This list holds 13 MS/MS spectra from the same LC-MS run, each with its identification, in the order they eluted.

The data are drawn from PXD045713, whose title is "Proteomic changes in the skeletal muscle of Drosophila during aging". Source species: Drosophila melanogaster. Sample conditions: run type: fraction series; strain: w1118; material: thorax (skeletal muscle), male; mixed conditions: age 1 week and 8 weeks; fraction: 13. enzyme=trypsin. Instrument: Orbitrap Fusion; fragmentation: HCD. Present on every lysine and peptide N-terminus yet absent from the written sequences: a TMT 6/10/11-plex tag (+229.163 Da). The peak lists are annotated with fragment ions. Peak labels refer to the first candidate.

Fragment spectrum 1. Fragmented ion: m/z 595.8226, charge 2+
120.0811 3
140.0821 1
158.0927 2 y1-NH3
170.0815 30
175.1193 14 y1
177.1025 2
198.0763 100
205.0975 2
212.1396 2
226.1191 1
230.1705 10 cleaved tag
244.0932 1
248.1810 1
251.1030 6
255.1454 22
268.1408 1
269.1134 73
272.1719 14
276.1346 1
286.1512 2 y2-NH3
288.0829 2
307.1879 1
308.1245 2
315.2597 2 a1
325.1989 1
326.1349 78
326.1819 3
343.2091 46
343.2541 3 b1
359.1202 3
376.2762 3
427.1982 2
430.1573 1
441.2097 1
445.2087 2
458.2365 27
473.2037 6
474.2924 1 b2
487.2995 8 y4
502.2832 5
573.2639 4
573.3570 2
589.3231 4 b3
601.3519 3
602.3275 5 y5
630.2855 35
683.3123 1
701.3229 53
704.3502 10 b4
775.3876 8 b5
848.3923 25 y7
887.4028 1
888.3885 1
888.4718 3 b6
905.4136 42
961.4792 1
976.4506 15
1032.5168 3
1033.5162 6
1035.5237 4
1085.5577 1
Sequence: LMDDAIQR (prob. 90%)

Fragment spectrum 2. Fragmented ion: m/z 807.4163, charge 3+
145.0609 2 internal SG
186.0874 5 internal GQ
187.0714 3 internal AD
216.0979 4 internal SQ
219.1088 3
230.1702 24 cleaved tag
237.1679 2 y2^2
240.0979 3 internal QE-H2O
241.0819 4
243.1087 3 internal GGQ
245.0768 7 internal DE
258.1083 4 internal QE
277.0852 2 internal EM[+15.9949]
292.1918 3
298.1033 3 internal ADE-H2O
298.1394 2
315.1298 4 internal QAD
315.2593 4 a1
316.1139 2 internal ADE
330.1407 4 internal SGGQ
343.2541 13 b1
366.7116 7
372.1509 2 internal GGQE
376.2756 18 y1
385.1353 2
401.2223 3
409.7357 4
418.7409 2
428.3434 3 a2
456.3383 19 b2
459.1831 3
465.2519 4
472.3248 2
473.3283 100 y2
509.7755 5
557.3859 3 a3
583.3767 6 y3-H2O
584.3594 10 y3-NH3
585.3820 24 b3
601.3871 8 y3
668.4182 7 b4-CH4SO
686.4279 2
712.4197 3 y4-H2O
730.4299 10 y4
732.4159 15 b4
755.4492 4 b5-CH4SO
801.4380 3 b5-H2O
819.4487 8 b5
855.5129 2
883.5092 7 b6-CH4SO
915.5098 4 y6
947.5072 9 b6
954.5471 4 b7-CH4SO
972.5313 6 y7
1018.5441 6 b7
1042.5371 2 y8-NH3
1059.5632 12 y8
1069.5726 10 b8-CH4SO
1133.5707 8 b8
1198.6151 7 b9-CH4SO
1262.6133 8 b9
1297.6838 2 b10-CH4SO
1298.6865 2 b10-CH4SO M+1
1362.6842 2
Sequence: LIEM[+15.9949]SQADEVSGGQEQPK (prob. 99%)

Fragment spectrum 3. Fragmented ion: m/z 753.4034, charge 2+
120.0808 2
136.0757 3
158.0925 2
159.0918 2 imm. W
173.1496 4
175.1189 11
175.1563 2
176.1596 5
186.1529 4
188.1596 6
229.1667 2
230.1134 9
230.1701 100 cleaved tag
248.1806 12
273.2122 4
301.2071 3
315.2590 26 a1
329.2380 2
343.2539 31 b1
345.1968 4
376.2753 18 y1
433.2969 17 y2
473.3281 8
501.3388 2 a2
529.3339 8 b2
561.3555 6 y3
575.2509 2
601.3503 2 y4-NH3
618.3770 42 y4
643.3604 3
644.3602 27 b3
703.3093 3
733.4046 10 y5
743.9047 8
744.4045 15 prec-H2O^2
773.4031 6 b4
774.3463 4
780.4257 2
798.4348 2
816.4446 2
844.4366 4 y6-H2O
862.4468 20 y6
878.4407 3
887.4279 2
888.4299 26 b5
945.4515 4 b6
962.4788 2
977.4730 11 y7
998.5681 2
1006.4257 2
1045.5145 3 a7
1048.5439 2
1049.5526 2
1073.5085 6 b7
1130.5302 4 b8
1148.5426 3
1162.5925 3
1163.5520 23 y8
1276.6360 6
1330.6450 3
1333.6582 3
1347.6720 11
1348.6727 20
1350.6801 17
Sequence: IWDEDGQGK (prob. 99%)

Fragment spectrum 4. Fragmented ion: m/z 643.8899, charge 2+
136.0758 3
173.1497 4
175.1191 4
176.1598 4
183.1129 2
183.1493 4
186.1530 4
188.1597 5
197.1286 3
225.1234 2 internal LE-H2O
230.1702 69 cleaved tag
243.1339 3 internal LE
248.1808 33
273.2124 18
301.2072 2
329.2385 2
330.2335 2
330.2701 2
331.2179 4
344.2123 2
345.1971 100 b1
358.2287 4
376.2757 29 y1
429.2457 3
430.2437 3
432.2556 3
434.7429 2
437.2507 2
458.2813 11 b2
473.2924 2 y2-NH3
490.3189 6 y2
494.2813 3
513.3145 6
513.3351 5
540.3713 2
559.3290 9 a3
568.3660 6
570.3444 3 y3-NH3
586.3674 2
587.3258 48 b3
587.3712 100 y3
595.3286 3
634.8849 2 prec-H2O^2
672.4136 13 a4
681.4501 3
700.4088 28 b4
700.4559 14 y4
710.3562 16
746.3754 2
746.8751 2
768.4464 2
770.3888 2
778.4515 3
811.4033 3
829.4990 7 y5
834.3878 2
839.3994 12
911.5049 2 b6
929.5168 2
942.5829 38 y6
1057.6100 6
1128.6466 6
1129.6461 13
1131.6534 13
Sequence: DLEIPNK (prob. 99%)

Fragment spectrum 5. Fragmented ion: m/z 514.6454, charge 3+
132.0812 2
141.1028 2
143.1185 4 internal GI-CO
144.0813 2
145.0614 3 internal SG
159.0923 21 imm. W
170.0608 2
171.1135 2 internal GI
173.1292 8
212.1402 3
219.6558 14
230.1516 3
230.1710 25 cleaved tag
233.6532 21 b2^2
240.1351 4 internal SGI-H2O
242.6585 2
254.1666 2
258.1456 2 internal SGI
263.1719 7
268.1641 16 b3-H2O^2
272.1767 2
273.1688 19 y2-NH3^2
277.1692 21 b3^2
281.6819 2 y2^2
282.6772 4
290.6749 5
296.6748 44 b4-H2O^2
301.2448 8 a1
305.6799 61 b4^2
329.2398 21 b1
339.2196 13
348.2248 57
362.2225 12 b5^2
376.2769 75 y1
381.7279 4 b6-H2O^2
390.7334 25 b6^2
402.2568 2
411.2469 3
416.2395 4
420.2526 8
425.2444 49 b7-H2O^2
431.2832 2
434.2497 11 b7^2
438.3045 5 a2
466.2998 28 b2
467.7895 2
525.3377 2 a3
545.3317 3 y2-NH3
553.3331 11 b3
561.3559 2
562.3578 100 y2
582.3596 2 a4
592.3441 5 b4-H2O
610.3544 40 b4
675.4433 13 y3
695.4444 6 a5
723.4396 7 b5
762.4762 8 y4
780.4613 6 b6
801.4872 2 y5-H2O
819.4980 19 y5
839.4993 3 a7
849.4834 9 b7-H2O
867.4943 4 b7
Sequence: VHSGIGSLWK (prob. 99%)

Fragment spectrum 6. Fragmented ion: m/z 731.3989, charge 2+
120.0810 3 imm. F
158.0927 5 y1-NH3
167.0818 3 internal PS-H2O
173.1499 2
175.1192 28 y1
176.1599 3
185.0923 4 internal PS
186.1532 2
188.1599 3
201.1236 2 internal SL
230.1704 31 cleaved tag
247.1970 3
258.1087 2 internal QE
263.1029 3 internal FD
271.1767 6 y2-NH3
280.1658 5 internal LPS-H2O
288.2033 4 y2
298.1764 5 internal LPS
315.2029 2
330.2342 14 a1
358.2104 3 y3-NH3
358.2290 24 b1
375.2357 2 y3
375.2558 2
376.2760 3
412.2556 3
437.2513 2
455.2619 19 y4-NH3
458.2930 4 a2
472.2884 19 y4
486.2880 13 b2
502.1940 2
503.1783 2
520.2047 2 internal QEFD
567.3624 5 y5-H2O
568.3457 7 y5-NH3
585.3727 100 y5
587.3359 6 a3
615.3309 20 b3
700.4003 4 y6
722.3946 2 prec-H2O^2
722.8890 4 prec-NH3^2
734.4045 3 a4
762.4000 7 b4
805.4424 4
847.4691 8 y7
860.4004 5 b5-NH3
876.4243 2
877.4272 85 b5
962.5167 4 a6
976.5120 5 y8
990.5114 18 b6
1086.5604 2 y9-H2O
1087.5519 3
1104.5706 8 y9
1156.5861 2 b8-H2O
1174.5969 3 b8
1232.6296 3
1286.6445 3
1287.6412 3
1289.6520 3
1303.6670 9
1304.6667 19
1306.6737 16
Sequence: QQEFDLPSLR (prob. 99%)

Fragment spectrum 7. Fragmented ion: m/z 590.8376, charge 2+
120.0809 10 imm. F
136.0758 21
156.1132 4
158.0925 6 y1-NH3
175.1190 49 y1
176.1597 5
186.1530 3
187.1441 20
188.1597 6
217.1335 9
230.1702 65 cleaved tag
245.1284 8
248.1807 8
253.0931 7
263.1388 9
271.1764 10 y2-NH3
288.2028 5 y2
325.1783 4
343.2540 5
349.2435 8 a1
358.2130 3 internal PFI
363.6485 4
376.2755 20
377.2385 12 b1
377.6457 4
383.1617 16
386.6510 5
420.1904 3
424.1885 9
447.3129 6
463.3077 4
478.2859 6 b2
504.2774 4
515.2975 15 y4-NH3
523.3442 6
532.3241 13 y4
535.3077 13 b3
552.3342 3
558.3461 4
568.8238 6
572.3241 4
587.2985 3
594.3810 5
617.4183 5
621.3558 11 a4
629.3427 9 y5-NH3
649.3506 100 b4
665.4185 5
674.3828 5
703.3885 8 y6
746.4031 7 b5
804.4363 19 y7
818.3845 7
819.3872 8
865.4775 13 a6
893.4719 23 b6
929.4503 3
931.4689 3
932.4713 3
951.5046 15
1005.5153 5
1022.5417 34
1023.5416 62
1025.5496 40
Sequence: FTGNPFIR (prob. 99%)

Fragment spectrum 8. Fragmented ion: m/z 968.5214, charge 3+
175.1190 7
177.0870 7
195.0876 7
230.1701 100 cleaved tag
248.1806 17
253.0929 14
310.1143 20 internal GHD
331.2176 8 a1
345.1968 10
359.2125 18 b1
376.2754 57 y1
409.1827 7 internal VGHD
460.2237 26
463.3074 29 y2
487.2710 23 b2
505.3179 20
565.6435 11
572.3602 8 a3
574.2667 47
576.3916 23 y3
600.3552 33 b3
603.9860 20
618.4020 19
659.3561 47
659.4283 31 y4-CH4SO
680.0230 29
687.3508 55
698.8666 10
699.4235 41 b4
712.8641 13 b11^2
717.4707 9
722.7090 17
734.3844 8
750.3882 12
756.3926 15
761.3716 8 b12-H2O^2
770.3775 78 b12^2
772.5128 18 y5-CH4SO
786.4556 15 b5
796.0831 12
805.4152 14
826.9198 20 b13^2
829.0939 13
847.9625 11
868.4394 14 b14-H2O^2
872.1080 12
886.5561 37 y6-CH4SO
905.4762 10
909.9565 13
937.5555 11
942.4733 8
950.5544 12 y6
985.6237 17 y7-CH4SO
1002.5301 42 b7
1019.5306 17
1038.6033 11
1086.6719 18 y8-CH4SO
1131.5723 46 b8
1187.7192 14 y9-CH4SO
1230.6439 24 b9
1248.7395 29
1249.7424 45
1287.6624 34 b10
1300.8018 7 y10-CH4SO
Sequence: EQIVSTDEVGHDLTTVNLM[+15.9949]LSK (prob. 99%)
Likely interfering peptide: DDGGIPITGYVIEK, charge 2, m/z 968.05; its peaks: b2 460.2237, y2 505.3179, b4 574.2667, y3 618.4020, b5 687.3508, y4 717.4707, y6 937.5555, y7 1038.6033, y9 1248.7395

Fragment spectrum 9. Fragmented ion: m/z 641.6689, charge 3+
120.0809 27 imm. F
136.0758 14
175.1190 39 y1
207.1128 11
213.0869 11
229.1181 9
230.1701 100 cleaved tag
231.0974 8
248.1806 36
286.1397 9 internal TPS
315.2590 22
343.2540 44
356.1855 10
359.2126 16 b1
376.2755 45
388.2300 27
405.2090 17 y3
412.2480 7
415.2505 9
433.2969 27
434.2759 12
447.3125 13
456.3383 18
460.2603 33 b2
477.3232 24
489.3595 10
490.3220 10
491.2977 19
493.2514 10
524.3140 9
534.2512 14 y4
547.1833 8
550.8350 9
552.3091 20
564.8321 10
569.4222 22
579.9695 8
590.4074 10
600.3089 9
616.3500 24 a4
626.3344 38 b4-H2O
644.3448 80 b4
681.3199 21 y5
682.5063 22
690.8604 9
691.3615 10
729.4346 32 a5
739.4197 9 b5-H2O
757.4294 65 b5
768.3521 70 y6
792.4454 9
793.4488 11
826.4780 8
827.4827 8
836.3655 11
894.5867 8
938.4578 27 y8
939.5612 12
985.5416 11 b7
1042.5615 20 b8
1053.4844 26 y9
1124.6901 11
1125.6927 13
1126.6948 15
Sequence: ETPSILDGISFETER (prob. 99%)

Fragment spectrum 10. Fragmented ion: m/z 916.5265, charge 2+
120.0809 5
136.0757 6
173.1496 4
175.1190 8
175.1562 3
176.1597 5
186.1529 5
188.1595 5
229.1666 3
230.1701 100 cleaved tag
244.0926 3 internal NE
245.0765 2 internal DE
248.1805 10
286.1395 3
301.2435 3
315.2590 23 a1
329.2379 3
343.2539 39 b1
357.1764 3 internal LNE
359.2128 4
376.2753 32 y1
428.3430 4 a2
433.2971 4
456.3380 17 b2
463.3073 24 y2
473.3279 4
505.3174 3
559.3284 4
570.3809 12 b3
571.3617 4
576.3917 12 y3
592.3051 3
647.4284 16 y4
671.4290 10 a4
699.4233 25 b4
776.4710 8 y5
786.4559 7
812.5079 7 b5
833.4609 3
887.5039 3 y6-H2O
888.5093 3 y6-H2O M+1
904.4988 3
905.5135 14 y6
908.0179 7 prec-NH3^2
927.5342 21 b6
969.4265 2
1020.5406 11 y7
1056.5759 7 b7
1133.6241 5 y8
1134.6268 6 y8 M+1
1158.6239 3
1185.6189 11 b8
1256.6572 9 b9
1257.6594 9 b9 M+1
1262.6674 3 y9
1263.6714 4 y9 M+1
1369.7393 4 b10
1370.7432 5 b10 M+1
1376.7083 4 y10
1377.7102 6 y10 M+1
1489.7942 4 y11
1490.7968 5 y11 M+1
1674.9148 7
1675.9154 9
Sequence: LLNEIDEEALSK (prob. 99%)

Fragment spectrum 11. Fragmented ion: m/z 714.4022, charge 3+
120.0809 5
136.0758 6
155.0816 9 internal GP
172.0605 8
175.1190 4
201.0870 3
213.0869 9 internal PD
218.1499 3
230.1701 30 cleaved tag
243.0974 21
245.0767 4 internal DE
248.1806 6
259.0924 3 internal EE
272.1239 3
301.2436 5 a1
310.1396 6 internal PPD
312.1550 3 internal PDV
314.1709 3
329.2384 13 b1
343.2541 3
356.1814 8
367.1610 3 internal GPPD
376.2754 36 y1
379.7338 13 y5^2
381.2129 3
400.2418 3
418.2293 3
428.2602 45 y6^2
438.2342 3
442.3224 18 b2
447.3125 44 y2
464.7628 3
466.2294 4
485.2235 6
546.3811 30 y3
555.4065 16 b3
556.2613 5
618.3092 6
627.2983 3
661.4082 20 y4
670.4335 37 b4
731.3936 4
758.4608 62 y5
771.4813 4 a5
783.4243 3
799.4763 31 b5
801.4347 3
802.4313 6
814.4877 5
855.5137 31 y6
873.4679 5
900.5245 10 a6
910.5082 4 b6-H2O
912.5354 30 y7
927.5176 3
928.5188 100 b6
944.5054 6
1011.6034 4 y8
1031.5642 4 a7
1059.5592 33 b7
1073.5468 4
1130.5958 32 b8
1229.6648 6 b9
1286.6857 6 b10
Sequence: VILDEEMAVGPPDVAK (prob. 99%)

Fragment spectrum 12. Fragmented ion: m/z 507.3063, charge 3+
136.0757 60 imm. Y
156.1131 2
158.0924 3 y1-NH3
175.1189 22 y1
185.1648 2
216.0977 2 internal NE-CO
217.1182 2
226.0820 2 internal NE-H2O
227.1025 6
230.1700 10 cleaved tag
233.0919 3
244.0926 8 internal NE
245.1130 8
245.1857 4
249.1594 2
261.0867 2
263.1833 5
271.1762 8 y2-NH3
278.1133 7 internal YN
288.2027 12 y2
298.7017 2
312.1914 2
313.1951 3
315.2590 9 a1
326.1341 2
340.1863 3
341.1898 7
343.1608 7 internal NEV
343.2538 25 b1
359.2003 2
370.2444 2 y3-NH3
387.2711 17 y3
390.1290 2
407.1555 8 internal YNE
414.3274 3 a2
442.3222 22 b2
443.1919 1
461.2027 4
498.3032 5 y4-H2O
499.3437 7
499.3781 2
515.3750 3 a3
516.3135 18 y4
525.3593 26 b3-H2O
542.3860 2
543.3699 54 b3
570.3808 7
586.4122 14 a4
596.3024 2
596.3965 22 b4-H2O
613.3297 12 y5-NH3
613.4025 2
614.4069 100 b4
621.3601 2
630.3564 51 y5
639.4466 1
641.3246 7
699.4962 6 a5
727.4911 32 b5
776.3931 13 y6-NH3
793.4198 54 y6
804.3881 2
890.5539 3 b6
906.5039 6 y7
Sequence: IVTAIYNEVLR (prob. 99%)

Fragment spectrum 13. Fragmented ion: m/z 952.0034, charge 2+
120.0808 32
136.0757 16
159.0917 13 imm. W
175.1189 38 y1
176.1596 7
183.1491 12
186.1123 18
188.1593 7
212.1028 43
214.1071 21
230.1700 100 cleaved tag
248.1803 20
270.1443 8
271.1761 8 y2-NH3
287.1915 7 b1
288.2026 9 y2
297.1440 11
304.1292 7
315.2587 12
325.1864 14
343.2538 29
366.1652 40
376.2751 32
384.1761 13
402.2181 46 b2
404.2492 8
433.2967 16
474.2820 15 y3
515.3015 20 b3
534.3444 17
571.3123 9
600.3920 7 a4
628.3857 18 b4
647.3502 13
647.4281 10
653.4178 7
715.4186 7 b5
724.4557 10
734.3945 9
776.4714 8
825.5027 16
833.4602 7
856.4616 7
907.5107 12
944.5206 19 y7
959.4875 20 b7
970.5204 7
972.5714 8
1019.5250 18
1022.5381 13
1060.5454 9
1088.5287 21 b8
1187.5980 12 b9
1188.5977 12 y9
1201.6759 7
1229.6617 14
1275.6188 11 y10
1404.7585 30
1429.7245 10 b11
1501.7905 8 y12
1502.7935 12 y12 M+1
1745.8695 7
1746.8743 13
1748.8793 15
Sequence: GDLLSEDEVLEWLR (prob. 99%)